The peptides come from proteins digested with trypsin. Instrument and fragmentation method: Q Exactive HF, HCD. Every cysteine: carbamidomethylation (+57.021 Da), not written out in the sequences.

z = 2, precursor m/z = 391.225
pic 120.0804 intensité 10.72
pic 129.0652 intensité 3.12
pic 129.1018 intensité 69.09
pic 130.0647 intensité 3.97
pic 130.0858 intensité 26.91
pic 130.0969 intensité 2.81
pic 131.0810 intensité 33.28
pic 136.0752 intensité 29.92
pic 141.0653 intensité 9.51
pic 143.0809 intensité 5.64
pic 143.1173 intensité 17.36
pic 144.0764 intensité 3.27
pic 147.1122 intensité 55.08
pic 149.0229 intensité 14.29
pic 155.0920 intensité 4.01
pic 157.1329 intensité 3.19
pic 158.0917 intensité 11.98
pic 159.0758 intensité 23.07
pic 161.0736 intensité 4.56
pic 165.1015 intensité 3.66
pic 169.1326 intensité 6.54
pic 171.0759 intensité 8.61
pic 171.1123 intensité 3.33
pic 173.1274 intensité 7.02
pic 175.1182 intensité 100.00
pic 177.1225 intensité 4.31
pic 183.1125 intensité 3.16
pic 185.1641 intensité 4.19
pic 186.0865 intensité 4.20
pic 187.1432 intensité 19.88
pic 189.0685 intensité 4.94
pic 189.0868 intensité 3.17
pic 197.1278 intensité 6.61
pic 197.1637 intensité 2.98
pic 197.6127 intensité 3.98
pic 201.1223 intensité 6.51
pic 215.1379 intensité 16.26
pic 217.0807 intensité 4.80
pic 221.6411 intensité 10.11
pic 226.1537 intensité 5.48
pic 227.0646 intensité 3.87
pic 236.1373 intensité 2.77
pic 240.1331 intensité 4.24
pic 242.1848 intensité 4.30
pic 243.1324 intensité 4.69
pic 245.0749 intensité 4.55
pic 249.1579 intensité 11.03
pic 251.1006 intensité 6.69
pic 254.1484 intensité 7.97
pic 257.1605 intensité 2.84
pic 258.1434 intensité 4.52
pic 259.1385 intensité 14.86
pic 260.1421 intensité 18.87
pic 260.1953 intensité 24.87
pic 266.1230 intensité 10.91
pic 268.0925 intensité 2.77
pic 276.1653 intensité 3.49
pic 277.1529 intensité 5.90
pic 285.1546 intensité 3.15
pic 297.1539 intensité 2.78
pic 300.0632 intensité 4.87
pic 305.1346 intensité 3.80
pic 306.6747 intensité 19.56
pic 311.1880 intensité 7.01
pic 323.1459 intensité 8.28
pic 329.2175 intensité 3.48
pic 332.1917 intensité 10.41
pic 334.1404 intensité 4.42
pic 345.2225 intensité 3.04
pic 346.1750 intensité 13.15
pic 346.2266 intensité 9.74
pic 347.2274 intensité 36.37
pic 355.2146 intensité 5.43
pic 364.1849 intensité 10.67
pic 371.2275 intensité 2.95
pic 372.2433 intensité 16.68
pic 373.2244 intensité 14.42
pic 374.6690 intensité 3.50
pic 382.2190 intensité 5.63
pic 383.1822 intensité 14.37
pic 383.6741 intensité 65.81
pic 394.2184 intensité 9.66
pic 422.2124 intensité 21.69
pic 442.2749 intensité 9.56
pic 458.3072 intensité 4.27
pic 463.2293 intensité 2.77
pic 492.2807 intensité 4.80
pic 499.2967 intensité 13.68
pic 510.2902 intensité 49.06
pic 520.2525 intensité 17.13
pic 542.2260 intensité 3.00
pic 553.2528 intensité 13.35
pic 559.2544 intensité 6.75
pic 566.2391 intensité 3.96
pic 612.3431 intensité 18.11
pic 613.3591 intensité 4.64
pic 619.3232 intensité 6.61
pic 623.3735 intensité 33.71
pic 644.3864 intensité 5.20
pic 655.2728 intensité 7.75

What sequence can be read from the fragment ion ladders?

Neutral mass 780.435 Da (precursor m/z 391.225, 2+).

y ions: C-terminus first, starting mass water plus a proton (19.018):
y1 147.1122: +128.0944 = K
y2 260.1953: +113.0831 = L/I
y3 347.2274: +87.0321 = S
y4 510.2902: +163.0628 = Y
y5 623.3735: +113.0833 = L/I
Remainder from the last y ion to MH+: 158.07 = a gap (could be A + S, or G + T, in either order)

What the steps support is [158.07]LYSLK; they leave the rest open. Mass does not tell L from I, so L stands for either.

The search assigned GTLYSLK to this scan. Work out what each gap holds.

158.07: GT, 158.069 by calculation
The peptide's calculated mass is 780.438 Da.

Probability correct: 99%
Peak labels:
129.1018 → y1-H2O
130.0858 → y1-NH3
131.0810 → a2
136.0752 → imm. Y
141.0653 → b2-H2O
147.1122 → y1
159.0758 → b2
242.1848 → y2-H2O
254.1484 → b3-H2O
260.1953 → y2
329.2175 → y3-H2O
346.1750 → internal LYS-H2O
347.2274 → y3
364.1849 → internal LYS
382.2190 → precursor-H2O²⁺
492.2807 → y4-H2O
510.2902 → y4
623.3735 → y5